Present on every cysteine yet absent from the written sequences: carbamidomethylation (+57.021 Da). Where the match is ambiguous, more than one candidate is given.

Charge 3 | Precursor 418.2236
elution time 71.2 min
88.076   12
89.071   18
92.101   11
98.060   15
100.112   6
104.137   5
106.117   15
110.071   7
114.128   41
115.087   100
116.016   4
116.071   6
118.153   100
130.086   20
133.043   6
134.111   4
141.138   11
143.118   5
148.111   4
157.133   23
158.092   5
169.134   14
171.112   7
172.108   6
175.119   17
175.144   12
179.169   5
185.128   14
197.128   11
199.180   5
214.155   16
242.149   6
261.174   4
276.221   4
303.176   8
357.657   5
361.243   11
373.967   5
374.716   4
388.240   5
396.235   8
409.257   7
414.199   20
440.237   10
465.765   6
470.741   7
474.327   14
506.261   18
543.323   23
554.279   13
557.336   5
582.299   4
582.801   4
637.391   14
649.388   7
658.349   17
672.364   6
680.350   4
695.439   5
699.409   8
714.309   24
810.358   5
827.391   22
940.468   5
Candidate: (+43.01)-VVAILCNHQR
Assignment confidence: high, 99%
PTMs: carbamylation on the N-terminus | Elemental formula: C52H89N19O15S | Theoretical neutral mass: 1251.6506 Da | Bonds covered: 8 of 9 | Protein match: DNA topoisomerase I, mitochondrial (TOP1MT, Q969P6) | Species: Homo sapiens | Measured neutral mass: 1251.649 Da | Order not fixed by the main ion series: V1-V2
Identified fragments: 110.071 imm(H); 115.087 a1; 133.043 imm(C(cam)); 158.092 y1-NH3; 175.119 y1; 214.155 a2; 242.149 b2; 303.176 y2; 357.657 y5^2+; 414.199 y6^2+; 440.237 y3; 470.741 y7^2+; 506.261 y8^2+; 554.279 y4; 714.309 y5; 810.358 y6-NH3; 827.391 y6; 940.468 y7

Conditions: Sampled organism(s): Homo sapiens. The sample: method: dimethyl labeling, forward. The protease here was trypsin. Precursors were fragmented using HCD.